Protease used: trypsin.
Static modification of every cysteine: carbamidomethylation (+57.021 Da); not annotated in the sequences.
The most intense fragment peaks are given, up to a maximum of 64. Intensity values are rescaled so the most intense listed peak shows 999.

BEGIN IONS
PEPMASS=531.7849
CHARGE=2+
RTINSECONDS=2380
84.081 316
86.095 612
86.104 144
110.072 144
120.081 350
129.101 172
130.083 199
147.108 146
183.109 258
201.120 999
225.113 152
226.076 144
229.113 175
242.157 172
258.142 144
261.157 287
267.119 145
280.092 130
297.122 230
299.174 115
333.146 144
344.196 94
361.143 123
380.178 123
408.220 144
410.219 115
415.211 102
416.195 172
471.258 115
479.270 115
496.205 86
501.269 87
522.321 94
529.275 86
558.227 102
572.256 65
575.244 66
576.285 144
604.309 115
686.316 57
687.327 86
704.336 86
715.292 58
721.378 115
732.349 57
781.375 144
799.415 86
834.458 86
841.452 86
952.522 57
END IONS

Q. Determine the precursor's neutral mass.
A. Neutral mass = 2 × (m/z − 1.00728) = 1061.555 Da.

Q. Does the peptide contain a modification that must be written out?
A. No, there is none to report.

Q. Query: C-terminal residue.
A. K, that is, lysine.

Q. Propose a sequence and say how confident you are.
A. DLLQNAFNK
Confidence: firm, 99%

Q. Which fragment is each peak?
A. K-17 immonium = 84.081; L/I immonium = 86.095; F immonium = 120.081; y1-18 = 129.101; y1-17 = 130.083; y1 = 147.108; a2 = 201.120; b2 = 229.113; y2 = 261.157; y3 = 408.220; y4 = 479.270; y5-17 = 576.285; y6-17 = 704.336; y6 = 721.378; y7 = 834.458

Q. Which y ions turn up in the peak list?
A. y1, y2, y3, y4, y6 and y7.

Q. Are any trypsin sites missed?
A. There are none.

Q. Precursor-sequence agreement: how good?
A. Using the theoretical m/z of 531.7826, one obtains an error of +4.4 ppm.

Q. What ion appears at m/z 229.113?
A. The identity of the m/z 229.113 peak is b2: the first 2 residues (DL), charge 1+.